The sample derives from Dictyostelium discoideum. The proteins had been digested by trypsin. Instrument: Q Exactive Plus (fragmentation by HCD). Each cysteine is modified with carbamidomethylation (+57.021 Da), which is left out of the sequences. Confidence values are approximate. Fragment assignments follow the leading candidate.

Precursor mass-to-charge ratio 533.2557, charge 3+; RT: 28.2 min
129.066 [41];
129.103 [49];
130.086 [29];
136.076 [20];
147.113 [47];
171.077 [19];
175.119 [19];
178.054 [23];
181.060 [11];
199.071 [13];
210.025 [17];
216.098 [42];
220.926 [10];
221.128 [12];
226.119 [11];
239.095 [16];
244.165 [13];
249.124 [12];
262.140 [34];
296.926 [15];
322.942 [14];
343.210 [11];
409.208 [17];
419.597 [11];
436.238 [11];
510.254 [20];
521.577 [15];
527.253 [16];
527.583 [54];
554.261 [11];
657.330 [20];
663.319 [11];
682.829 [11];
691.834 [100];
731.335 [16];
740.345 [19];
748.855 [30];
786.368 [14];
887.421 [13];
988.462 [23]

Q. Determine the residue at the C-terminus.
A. Lysine, written K.

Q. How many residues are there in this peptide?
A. A total of 14 residues.

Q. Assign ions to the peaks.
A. 147.113 = y1, 262.140 = y2, 409.208 = y3, 510.254 = y4, 657.330 = y5, 786.368 = y6, 887.421 = y7, 988.462 = y8, 663.319 = y11^2, 691.834 = y12^2, 748.855 = y13^2, 216.098 = b2, 129.103 = y1-18, 130.086 = y1-17, 554.261 = y9-18^2, 682.829 = y12-18^2, 740.345 = y13-17^2, 199.071 = b2-17, 527.253 = parent-18^3, 527.583 = parent-17^3, 221.128 = int FT-28, 249.124 = int FT

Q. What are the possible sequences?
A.
1) TNGSLHTTEFTFDK (confidence 99%)

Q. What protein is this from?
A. RCR-type E3 ubiquitin transferase (DDB_G0284853, Q54P29), residues 3630 to 3643.

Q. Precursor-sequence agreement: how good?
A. m/z (calc) = 533.2546; error = +2.0 ppm.

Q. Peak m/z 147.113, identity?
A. The ion at m/z 147.113 is y1, corresponding to the last residue (K), charge 1+.

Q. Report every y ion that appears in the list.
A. y1, y2, y3, y4, y5, y6, y7, y8, y11, y12 and y13.